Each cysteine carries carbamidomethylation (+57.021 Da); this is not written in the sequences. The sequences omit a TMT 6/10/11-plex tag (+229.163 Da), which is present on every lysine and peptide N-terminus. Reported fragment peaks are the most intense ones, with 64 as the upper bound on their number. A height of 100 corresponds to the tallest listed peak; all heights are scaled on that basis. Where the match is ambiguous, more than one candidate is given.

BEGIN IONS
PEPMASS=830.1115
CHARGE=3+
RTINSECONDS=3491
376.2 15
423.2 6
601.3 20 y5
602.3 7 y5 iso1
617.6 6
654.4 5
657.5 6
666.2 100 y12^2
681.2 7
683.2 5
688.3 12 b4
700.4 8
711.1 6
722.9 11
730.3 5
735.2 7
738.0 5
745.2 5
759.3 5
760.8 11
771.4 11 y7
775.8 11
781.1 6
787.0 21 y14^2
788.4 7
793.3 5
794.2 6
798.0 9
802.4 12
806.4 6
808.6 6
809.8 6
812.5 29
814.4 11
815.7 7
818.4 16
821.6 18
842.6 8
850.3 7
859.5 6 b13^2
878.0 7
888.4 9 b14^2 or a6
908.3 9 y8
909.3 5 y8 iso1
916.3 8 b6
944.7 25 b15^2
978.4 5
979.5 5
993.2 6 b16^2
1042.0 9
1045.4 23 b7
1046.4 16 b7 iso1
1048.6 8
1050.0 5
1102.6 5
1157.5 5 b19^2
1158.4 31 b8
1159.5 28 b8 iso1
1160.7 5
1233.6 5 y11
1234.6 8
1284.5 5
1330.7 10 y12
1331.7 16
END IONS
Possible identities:
- TEVEVEELPPIDHGIPITDR: 99%
Theoretical neutral mass: 2487.3060 Da
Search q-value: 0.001
From protein: Protein IMPACT (IMPACT, Q9P2X3)
Location: 163-182
Precursor neutral mass: 2487.313 Da
Order taken from the database: T1-E4, V5-E6, P10-D12, G14-I15, I17-D19

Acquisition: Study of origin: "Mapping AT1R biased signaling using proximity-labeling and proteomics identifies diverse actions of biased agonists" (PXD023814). The sample is from Homo sapiens. Experimental condition: material: cells (streptavidin-enriched proximity-labeled proteins); genotype: doxycycline-inducible AT1R-APEX overexpression; extract: biotin-streptavidin enrichment; method: TMT multiplexed labeling, Orbitrap. Proteolysis: trypsin. Fragmentation method: CID. Fragments were measured at unit resolution, so match them within 0.5 m/z.